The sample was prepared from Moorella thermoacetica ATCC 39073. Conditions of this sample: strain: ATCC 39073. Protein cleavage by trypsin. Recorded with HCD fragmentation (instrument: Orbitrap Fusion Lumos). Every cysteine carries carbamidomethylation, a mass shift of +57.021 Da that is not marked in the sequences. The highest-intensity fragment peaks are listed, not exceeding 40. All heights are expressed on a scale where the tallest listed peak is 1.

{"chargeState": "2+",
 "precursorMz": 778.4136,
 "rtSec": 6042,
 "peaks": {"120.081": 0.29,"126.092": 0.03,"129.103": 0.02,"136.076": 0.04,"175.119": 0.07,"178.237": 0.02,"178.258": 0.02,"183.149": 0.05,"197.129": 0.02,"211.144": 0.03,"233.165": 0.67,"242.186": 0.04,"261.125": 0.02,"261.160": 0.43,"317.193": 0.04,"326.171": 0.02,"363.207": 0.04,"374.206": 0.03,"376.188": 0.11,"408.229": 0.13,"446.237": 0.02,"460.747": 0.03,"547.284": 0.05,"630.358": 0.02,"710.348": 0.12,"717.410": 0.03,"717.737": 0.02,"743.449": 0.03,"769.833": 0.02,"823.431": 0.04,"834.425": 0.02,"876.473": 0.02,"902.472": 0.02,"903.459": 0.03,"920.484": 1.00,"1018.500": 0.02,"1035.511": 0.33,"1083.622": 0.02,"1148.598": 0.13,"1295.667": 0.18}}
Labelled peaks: 175.119 -> y_1, 317.193 -> y_3, 446.237 -> y_4, 547.284 -> y_5, 710.348 -> y_6, 823.431 -> y_7, 920.484 -> y_8, 460.747 -> y_8²⁺, 1035.511 -> y_9, 1148.598 -> y_10, 1295.667 -> y_11, 261.160 -> b_2, 408.229 -> b_3, 902.472 -> y_8-H2O, 903.459 -> y_8-NH3, 233.165 -> a_2, 183.149 -> int PI-CO, 211.144 -> int PI, 326.171 -> int IDP, 374.206 -> int PIY, 376.188 -> int FID, 120.081 -> imm. F, 136.076 -> imm. Y
Match: FIFIDPIYTEAAR
Match probability: 99%
Alternative assignments: none in contention
PTMs: none
Elemental formula: C75H110N16O20
Calculated monoisotopic mass: 1554.8082 Da
Precursor mass error: +2.8 ppm
Explained intensity: 91%
Bonds covered: 10 of 12
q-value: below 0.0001
Observed mass: 1554.813 Da
Order taken from the database: F1-I2